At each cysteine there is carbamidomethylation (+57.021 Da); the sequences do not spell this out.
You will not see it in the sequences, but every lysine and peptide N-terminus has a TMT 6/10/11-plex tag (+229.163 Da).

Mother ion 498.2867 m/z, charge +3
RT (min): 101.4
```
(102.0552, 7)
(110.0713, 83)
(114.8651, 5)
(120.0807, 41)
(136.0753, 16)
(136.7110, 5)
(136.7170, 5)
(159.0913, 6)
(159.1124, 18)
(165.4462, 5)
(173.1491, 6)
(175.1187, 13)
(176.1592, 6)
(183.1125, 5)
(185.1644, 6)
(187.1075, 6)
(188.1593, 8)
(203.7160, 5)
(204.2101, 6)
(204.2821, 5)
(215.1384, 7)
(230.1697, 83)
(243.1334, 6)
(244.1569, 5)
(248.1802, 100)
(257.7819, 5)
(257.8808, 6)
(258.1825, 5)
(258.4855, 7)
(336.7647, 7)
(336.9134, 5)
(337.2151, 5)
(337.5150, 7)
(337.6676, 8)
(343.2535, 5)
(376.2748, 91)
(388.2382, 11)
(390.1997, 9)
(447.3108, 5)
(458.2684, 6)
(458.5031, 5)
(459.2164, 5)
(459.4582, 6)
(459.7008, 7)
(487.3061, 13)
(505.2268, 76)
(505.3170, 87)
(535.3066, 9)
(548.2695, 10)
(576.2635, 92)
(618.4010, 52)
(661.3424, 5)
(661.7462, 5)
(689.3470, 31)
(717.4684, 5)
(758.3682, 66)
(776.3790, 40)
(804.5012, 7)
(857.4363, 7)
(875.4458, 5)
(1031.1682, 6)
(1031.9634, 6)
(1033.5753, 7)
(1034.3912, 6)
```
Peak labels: y1 +K (376.27), y2 +E (505.32), y3 +L (618.40), y4 +V (717.47), y5 +S (804.50), b1 +C (390.20), b2 +D (505.23), b3 +A (576.26), b4 +I (689.35), b5 +S (776.38), b6 +V (875.45), y2-H2O (487.31), y2-H2O^2 (244.16), b5-H2O (758.37), b6-H2O (857.44), a3 (548.27), internal-SV-CO (159.11), internal-SV (187.11), internal-LE-CO (215.14), internal-LE (243.13), imm(E) (102.06), cleaved tag (230.17)
Call: CDAISVLEK (high)
Modifications: only the fixed ones
Calculated monoisotopic mass: 1491.8373 Da
Error: +0.7 ppm
Intensity explained: 60%
Bond coverage: 8 of 8
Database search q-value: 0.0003
Protein: Cytoplasmic dynein 1 light intermediate chain 1 (Dync1li1, Q8R1Q8)
Residues: 247-255
Order taken from the database: none

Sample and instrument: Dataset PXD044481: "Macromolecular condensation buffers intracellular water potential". The biological source of the sample is Mus musculus. Sample details: material: primary lung fibroblasts; tmt channels: control, hypoosmotic, hyperosmotic, low temperature, high temperature (duplicates) mixed in one run. Proteins were proteolysed with trypsin. Instrument = Q Exactive; fragmentation = HCD.